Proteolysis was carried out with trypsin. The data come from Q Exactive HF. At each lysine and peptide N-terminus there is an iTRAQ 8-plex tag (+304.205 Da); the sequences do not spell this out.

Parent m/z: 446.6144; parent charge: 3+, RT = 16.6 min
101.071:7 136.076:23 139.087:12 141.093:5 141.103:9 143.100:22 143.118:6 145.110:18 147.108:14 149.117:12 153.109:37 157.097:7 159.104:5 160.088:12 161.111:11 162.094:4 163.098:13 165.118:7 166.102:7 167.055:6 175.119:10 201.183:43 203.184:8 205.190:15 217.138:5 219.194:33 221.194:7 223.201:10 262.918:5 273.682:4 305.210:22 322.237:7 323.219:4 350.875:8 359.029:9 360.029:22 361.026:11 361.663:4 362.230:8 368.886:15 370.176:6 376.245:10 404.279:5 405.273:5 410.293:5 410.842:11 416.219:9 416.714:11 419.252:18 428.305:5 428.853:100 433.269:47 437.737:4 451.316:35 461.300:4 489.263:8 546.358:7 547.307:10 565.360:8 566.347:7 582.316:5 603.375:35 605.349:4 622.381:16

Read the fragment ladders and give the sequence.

A neutral mass of 1336.821 Da follows from the precursor at m/z 446.6144 with charge 3+.

y series read C-terminus first; origin at water plus a proton (19.018):
y1 451.316: +432.298 = K(+304.21)
y2 565.360: +114.044 = N
y3 622.381: +57.021 = G
How far from the last y ion to MH+? 715.45 = a gap, not read here

b series, read from the N-terminus, starting from a proton (1.007):
b1 433.269: +432.262 = Q with the terminal +304.21
b2 546.358: +113.089 = L/I
b3 603.375: +57.017 = G

From b 603.375, y 622.381 and the neutral mass: 113.08 = L/I

QLGLGNK, calculated mass 1336.829 Da, is the peptide that was matched. Telling L from I takes more than these masses.

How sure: confident
Peak labels: 451.316 y1 | 565.360 y2 | 622.381 y3 | 433.269 b1 | 546.358 b2 | 603.375 b3 | 605.349 y3-NH3 | 405.273 a1 | 101.071 imm(Q) | 305.210 cleaved tag